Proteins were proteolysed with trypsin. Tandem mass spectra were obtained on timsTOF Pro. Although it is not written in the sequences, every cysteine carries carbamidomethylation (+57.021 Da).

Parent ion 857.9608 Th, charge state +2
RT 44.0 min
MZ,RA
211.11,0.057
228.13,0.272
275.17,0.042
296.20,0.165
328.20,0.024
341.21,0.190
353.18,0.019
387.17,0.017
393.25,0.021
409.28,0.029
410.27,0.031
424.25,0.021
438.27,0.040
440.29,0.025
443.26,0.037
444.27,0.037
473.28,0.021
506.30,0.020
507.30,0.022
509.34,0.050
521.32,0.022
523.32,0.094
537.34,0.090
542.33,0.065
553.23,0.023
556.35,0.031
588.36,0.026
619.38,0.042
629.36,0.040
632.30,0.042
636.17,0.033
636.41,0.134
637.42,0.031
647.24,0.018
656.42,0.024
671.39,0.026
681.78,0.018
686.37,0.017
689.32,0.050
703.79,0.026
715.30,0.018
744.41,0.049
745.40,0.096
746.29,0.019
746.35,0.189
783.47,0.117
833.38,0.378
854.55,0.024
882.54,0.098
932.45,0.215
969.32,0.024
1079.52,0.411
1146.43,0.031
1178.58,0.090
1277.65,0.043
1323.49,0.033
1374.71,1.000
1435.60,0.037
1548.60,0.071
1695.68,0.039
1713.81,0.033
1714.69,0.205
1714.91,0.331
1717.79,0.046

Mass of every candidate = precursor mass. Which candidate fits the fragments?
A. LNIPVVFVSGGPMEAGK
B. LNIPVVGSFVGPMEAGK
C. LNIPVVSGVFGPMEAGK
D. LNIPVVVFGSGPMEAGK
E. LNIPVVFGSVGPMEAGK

Result: A, LNIPVVFVSGGPMEAGK.

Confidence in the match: 99%
Fragment assignments:
m/z 211.11: b2-NH3
m/z 228.13: b2
m/z 275.17: y3
m/z 341.21: b3
m/z 409.28: int. IPVV
m/z 410.27: a4
m/z 424.25: int. NIPV
m/z 438.27: b4
m/z 443.26: int. PVVF
m/z 509.34: a5
m/z 537.34: b5
m/z 542.33: int. PVVFV
m/z 619.38: b6-NH3
m/z 629.36: int. PVVFVS
m/z 632.30: y6
m/z 636.41: b6
m/z 689.32: y7
m/z 744.41: y15++
m/z 746.35: y8
m/z 783.47: b7
m/z 833.38: y9
m/z 854.55: a8
m/z 882.54: b8
m/z 932.45: y10
m/z 1079.52: y11
m/z 1178.58: y12
m/z 1277.65: y13
m/z 1374.71: y14
m/z 1714.91: precursor